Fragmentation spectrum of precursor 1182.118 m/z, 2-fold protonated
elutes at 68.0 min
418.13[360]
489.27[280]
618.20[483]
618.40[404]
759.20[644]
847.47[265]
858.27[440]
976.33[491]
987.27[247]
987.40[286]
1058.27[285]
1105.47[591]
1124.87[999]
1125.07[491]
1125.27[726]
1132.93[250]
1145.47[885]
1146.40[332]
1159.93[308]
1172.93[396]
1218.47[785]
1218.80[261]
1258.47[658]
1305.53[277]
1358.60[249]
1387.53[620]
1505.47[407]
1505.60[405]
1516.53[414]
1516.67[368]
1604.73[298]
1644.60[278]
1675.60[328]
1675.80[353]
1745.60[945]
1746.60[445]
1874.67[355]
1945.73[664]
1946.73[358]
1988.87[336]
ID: [TMTpro]-LAETQEEISAEVAAK[Glutaryl]AER [90%]
Molecular formula: C94[13C]7H168N24[15N]2O38
Monoisotopic mass: 2362.2188 Da
Backbone bonds with an ion: 14 of 17
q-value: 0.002
From protein: Putative RNA-binding protein Luc7-like 2 (LUC7L2, Q9Y383)
Taxon: Homo sapiens
Observed mass: 2362.221 Da
Fragment assignments: y6 at 759.20, y7 at 858.27, y8 at 987.40, y9 at 1058.27, y10 at 1145.47, y11 at 1258.47, y12 at 1387.53, y13 at 1516.53, y14 at 1644.60, y15 at 1745.60, y16 at 1874.67, y17 at 1945.73, b1 at 418.13, b2 at 489.27, b3 at 618.20, b5 at 847.47, b6 at 976.33, b7 at 1105.47, b8 at 1218.47, b9 at 1305.53, b11 at 1505.47, b12 at 1604.73, b13 at 1675.80, b15 at 1988.87, b10-H2O at 1358.60, precursor-H2O++ at 1172.93, y10 13C at 1146.40, y15 13C at 1746.60, y17 13C at 1946.73

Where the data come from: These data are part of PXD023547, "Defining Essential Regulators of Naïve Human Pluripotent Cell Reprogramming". Taxonomy: Homo sapiens. The sample: material: pluripotent stem cell chromatin; extract: anti-PCGF3+5 chromatin immunoprecipitation (RIME). The digesting enzyme was trypsin. The mass spectrometer used was Orbitrap Fusion Lumos, with CID as the fragmentation method. Fragment m/z values are accurate only to about 0.5.